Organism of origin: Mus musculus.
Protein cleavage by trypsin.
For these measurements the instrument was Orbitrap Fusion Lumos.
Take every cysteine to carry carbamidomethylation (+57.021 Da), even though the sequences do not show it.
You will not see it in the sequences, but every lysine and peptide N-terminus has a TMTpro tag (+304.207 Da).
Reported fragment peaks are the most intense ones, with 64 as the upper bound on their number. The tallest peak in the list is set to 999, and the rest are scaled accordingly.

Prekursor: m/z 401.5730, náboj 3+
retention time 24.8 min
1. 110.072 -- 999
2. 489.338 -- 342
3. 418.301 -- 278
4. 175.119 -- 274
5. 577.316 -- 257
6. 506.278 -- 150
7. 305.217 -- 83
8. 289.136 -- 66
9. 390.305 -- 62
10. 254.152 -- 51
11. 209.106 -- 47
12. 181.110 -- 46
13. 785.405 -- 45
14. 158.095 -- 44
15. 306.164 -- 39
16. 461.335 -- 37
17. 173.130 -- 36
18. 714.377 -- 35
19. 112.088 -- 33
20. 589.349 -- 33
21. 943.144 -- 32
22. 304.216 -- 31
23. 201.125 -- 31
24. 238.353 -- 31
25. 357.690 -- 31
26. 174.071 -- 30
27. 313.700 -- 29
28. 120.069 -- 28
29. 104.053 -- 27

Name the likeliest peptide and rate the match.
LAHASIMR
Confidence: 0.99

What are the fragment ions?
m/z 104.053: imm. M
m/z 110.072: imm. H
m/z 112.088: imm. R-NH3
m/z 158.095: y(1)-NH3
m/z 173.130: internal SI-CO
m/z 175.119: y(1)
m/z 181.110: internal AH-CO
m/z 201.125: internal SI
m/z 209.106: internal AH
m/z 289.136: y(2)-NH3
m/z 305.217: tag ion
m/z 306.164: y(2)
m/z 313.700: b(3)++
m/z 357.690: y(6)++
m/z 390.305: a(1)
m/z 418.301: b(1)
m/z 489.338: b(2)
m/z 506.278: y(4)
m/z 577.316: y(5)
m/z 714.377: y(6)
m/z 785.405: y(7)